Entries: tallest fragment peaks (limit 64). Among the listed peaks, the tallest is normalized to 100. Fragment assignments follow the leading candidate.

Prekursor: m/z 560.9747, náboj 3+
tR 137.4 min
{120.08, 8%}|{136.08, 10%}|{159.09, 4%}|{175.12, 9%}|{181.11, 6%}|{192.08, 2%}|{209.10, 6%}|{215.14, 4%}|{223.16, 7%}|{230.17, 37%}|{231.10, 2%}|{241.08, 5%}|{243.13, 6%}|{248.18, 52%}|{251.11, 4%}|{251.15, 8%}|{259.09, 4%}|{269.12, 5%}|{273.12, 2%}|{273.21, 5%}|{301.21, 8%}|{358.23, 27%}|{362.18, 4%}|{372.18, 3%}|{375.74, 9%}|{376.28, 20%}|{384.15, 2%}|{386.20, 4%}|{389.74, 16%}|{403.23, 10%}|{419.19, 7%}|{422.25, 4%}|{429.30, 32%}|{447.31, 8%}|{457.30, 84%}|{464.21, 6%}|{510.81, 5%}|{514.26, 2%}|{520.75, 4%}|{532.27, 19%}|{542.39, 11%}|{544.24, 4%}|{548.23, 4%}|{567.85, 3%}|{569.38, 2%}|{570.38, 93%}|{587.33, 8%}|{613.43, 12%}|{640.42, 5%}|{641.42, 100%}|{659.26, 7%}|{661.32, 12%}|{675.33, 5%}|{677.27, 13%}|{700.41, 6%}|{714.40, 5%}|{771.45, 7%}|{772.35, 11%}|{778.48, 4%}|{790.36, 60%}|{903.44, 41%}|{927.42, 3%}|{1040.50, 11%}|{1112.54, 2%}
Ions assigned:
  403.23 y3 +RDL
  532.27 y4 +E
  661.32 y5 +E
  790.36 y6 +E
  903.44 y7 +L
  1040.50 y8 +H
  520.75 y8^2+
  301.21 b1 +(+229.16)-A
  358.23 b2 +G
  457.30 b3 +V
  570.38 b4 +L
  641.42 b5 +A
  778.48 b6 +H
  389.74 b6^2+
  510.81 b8^2+ +LE
  386.20 y3-NH3
  514.26 y4-H2O
  772.35 y6-H2O
  273.21 a1
  429.30 a3
  542.39 a4
  613.43 a5
  181.11 AH-CO internal
  209.10 AH internal
  215.14 LE-CO internal
  223.16 HL-CO internal
  231.10 EE-CO internal
  241.08 EE-H2O internal
  243.13 LE internal
  251.15 HL internal
  259.09 EE internal
  372.18 LEE internal
  544.24 EEER internal
  230.17 tag ion
Interpretation: (+229.16)-AGVLAHLEEERDL (99%)
Mods: a TMT 6/10/11-plex tag on the N-terminus
Elemental formula: C70[13C]4H122N19[15N]O24
Share of listed intensity explained: 74%
Cleavages seen: 10 of 12
Observed mass: 1679.902 Da
Stretches of unproven order: R11-L13

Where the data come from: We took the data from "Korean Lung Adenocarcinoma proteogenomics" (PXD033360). Organism: Homo sapiens. Conditions of this sample: material: lung tissue; clinical group: never-smoker lung adenocarcinoma without EGFR or ALK alteration; extract: tryptic peptides, high-pH reversed-phase fraction, global proteome; fraction: 4. Proteins were proteolysed with trypsin. Note that the data were acquired on Q Exactive with HCD fragmentation.